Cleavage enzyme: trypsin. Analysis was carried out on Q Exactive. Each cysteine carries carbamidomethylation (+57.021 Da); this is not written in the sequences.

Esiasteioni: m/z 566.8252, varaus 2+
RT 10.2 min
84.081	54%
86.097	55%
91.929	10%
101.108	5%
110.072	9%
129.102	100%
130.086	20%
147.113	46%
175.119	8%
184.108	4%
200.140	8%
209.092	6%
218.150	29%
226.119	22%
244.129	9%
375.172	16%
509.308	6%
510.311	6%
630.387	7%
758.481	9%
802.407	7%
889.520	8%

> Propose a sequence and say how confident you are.
DKMKDAIIAK (prob. 0.99)

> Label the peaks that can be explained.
[(84.08, "Imm-K-17"), (86.10, "Imm-L/I"), (101.11, "Imm-K"), (129.10, "y1-18"), (130.09, "y1-17"), (147.11, "y1"), (200.14, "y2-18"), (218.15, "y2"), (226.12, "b2-18"), (244.13, "b2"), (375.17, "b3"), (509.31, "y9^2+"), (630.39, "y6"), (758.48, "y7"), (802.41, "b7"), (889.52, "y8")]

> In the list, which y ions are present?
y1, y2, y6, y7, y8 and y9.

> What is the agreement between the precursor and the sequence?
Theoretical m/z = 566.8234, thus error = +3.2 ppm.

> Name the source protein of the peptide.
Programmed cell death 6-interacting protein (Pdcd6ip, Q9WU78), residues 206 to 215.

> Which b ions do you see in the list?
b2, b3 and b7.